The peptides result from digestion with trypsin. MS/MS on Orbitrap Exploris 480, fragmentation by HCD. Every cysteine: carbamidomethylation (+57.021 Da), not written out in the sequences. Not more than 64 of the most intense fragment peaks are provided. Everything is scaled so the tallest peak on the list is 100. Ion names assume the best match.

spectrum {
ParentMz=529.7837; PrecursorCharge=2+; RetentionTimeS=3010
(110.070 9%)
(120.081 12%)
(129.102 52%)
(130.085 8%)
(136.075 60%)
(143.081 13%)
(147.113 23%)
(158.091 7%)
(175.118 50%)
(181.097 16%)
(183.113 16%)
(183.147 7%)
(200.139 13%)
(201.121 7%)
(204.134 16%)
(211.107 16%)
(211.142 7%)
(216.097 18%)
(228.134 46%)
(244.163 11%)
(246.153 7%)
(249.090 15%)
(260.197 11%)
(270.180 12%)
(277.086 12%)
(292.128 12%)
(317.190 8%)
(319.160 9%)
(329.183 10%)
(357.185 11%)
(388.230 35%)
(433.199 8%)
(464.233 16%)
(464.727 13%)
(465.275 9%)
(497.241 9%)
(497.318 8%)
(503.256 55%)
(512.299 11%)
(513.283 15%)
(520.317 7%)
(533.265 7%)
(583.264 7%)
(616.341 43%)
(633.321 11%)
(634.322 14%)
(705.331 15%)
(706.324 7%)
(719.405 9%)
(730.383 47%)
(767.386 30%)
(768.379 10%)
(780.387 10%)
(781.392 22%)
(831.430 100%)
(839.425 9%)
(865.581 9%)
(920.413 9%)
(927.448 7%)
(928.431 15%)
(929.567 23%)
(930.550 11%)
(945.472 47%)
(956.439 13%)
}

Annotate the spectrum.
143.081: internal AA | 158.091: y1-NH3 | 175.118: y1 | 200.139: a2 | 211.107: b2-NH3 | 216.097: internal NT | 228.134: b2 | 246.153: y2 | 317.190: y3 | 329.183: b3 | 357.185: y7-NH3(2+) | 388.230: y4 | 464.233: y9-H2O(2+) | 464.727: y9-NH3(2+) | 503.256: y5 | 616.341: y6 | 730.383: y7 | 831.430: y8 | 945.472: y9

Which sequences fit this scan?
INTNLDAAAR 99%